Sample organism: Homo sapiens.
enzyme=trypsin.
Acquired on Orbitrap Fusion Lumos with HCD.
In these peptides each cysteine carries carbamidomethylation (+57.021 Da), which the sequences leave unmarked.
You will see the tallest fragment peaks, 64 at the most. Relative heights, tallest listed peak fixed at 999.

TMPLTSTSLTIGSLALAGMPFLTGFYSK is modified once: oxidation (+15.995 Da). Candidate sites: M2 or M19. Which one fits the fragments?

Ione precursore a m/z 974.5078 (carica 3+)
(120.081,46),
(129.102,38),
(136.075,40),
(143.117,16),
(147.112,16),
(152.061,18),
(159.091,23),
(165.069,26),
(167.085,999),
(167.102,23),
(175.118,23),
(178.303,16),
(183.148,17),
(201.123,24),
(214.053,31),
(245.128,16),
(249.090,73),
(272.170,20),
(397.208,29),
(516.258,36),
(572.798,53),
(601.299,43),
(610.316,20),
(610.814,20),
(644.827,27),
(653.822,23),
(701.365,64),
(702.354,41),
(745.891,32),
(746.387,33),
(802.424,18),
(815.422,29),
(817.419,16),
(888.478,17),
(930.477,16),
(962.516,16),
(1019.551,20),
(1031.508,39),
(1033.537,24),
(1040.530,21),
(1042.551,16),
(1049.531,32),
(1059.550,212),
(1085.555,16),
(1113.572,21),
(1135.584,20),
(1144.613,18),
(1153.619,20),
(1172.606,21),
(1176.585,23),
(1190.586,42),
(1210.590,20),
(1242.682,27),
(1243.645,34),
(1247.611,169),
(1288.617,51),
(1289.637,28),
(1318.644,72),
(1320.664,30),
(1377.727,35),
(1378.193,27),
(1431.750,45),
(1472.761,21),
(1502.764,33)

Localization to M2 is in line with b2 at 249.090, y11 at 1247.611 and y12 at 1318.644; localization to M19 is not. The site turns out to be M2: TM(ox)PLTSTSLTIGSLALAGMPFLTGFYSK.

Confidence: 99%
Marked peaks: {"y1": 147.112, "y3": 397.208, "y5": 601.299, "y6": 702.354, "y7": 815.422, "y8": 962.516, "y9": 1059.550, "y10": 1190.586, "y11": 1247.611, "y12": 1318.644, "y13": 1431.750, "y14": 1502.764, "b2": 249.090, "b10": 1049.531, "y1-H2O": 129.102, "y23-H2O^2+": 1172.606, "b9-H2O": 930.477, "b10-H2O": 1031.508, "b11-H2O": 1144.613, "b15-H2O": 1472.761, "Imm-F": 120.081, "Imm-Y": 136.075}